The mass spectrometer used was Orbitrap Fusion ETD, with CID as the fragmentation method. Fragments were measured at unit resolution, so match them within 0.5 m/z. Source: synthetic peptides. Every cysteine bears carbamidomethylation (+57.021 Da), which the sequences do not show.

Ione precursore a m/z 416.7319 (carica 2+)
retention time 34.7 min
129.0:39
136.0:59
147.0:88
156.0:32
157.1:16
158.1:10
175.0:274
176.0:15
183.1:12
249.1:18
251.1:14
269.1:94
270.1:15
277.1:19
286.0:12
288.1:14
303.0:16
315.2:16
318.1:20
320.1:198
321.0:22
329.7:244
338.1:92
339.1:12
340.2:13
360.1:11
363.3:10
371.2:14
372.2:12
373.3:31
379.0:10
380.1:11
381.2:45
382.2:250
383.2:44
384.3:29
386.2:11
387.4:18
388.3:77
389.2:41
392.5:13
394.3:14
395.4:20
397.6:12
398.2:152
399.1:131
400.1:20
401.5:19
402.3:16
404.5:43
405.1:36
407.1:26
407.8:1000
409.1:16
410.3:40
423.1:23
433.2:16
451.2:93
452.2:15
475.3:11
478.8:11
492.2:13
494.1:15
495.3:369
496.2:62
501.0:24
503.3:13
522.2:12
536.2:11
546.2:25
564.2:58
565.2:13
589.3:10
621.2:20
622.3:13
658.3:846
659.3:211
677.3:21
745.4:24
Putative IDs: {"SSYLLIH": "about even, 45%", "SSYLIIH": "less likely, 25%", "SSYILLH": "less likely, 25%"}
Observed mass: 831.449 Da
Marked peaks, assuming the first: 136.0 = imm(Y); 147.0 = a2+; 156.0 = y1+; 175.0 = b2+; 269.1 = y2+; 320.1 = b3-H2O+; 329.7 = y5++; 338.1 = b3+; 373.3 = y6++; 382.2 = y3+; 383.2 = y3+ M+1; 407.8 = precursor-H2O++; 451.2 = b4+; 452.2 = b4+ M+1; 495.3 = y4+; 496.2 = y4+ M+1; 546.2 = b5-H2O+; 564.2 = b5+; 565.2 = b5+ M+1; 658.3 = y5+; 677.3 = b6+; 745.4 = y6+